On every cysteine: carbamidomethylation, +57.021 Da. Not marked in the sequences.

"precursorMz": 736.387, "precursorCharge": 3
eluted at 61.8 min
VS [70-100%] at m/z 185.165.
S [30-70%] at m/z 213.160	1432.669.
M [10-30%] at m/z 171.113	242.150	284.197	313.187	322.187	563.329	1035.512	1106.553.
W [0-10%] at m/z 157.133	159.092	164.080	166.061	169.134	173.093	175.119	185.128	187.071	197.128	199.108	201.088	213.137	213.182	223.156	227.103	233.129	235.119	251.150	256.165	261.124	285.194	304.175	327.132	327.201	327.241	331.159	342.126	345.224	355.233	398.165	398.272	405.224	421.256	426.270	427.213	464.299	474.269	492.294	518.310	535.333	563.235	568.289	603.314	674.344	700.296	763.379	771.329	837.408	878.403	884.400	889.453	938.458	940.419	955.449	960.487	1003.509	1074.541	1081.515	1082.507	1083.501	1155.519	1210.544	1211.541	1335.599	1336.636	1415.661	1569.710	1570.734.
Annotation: 175.119: y(1) +R, 345.224: y(3) +GL, 474.269: y(4) +E, 603.314: y(5) +E, 674.344: y(6) +A, 837.408: y(7) +Y, 938.458: y(8) +T, 1035.512: y(9) +P, 1106.553: y(10) +A, 1335.599: y(12) +ND, 1432.669: y(13) +P, 1569.710: y(14) +H, 213.160: b(2) +VL, 284.197: b(3) +A, 355.233: b(4) +A, 960.487: b(19) 2+, 1415.661: y(13)-NH3, 185.165: a(2), 327.241: a(4), 157.133: internal LA-CO, 171.113: internal AV, 173.093: internal AE-CO, 185.128: internal LA, 187.071: internal DA, 199.108: internal PT, 201.088: internal AE, 223.156: internal IH-CO, 235.119: internal HP, 242.150: internal AAV, 251.150: internal IH, 256.165: internal LAA, 313.187: internal AAVA, 322.187: internal AIH, 327.132: internal PND, 398.165: internal PNDA, 421.256: internal VAIH
Likeliest peptide: VLAAVAIHPNDAPTYAEEGLR
Reliability: 99%
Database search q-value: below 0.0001; Neutral mass: 2206.139 Da; Residues whose order the peaks leave open: V1-L2, V5-I7, N10-D11

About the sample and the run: The sample derives from Microbacterium sp. The study examines the proteome of Microbacterium sp. HG3 exposed to 10 µM uranyl nitrate compared with unexposed control cultures. Samples were taken 30 min, 4 h and 24 h after exposure, and spectra were searched against a protein database derived from the strain's complete genome. Experimental condition: strain: HG3. Enzyme used for proteolysis: trypsin. The mass spectrometer used for acquisition was Q Exactive HF.